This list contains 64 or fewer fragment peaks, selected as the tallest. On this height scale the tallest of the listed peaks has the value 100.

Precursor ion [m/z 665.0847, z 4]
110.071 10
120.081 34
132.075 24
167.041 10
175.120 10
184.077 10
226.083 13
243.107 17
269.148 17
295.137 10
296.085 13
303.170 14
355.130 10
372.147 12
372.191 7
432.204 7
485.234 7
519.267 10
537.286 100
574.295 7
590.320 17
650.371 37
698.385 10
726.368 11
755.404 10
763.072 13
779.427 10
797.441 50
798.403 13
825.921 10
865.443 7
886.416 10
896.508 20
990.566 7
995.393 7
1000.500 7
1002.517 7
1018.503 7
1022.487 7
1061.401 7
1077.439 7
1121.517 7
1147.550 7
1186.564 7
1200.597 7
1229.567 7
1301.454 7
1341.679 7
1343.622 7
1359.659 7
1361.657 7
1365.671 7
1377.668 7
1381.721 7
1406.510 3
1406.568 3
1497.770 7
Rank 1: NQELFFFHPLSPGSC(+57.02)VFLPHGAR
Estimated confidence: probable
Formula: C124H177N33O31S
Monoisotopic mass: 2656.3009 Da
Bond coverage: 10 of 22
Assignments: 110.071 is immonium H, 120.081 is immonium F, 175.120 is y1, 226.083 is b2-NH3, 243.107 is b2, 269.148 is y5 2+, 355.130 is b3-NH3, 372.147 is b3, 432.204 is internal-FFH, 485.234 is b4, 537.286 is y5, 650.371 is y6, 797.441 is y7, 896.508 is y8, 1200.597 is y11, 1343.622 is b11-NH3, 1497.770 is y14

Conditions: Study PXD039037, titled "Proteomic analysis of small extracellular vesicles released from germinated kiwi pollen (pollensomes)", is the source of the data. The specimen is from Actinidia chinensis. Sample details: material: extracellular vesicles from pollen; treatment: germinated pollen; medium: germination medium (10% sucrose, boric acid, calcium nitrate). Protein cleavage by trypsin. The instrument used was TripleTOF 6600.